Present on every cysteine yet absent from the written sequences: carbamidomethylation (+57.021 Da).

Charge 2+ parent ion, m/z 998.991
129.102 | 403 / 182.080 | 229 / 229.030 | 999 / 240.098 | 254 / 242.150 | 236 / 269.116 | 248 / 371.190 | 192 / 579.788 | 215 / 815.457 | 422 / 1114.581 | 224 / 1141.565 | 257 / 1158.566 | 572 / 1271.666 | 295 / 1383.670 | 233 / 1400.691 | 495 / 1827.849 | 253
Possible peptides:
1. KELTTEIDNNIEQISSY (0.90)
Modified residues: none | Molecular formula: C85H137N21O34 | Monoisotopic mass: 1995.9637 Da | Share of listed intensity explained: 53% | Protein match: Keratin, type I cytoskeletal 10 (KRT10, P13645) | Taxon: Homo sapiens | Order not fixed by the main ion series: K1-I7, D8-N10, Q13-S15
Identified fragments: 182.080 (y1); 242.150 (int(QI)); 269.116 (y2); 579.788 (b10^2+); 815.457 (b7); 1158.566 (b10); 1271.666 (b11); 1383.670 (b12-NH3); 1400.691 (b12)

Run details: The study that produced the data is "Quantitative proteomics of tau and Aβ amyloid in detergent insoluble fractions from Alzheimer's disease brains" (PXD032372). The analysed material came from Homo sapiens. Recorded for this sample: material: frontal cortex; clinical group: Alzheimer's disease. Digestion enzyme: Lys-N. The instrument in this experiment was Orbitrap Eclipse; ions were fragmented by HCD.